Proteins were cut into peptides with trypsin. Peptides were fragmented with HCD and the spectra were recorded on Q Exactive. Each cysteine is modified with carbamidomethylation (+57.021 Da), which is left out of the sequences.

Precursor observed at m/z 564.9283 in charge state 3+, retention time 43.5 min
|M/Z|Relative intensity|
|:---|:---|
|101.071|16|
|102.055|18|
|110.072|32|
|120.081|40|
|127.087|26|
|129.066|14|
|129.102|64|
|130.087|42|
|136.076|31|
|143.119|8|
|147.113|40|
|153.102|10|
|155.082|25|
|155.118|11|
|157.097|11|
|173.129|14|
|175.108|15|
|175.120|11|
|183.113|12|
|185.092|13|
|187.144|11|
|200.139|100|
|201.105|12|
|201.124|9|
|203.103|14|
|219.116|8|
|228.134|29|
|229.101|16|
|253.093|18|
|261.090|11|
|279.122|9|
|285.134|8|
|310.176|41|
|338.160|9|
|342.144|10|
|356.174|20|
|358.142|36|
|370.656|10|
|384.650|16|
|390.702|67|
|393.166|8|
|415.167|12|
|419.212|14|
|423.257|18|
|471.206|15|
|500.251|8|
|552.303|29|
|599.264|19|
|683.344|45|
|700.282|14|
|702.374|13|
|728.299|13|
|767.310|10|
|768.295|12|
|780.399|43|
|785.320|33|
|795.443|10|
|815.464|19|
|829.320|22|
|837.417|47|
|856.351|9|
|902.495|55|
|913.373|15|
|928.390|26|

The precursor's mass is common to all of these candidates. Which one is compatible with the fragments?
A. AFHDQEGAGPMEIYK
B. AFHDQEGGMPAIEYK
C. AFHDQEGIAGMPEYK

A: AFHDQEGAGPMEIYK.

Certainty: 99%
Peak annotations:
101.071 → immonium Q
102.055 → immonium E
110.072 → immonium H
120.081 → immonium F
127.087 → int GP-28
129.066 → int GA
129.102 → y1-18
130.087 → y1-17
136.076 → immonium Y
147.113 → y1
155.082 → int GP
201.105 → b2-18
219.116 → b2
229.101 → int PM
253.093 → int HD
261.090 → int ME
285.134 → int FH
310.176 → y2
338.160 → b3-18
356.174 → b3
358.142 → int PME
384.650 → b7-17^2
390.702 → y6^2
393.166 → b7^2
415.167 → int GPME
419.212 → y7^2
423.257 → y3
471.206 → b4
552.303 → y4
599.264 → b5
683.344 → y5
728.299 → b6
767.310 → b7-18
768.295 → b7-17
780.399 → y6
785.320 → b7
837.417 → y7
856.351 → b8
913.373 → b9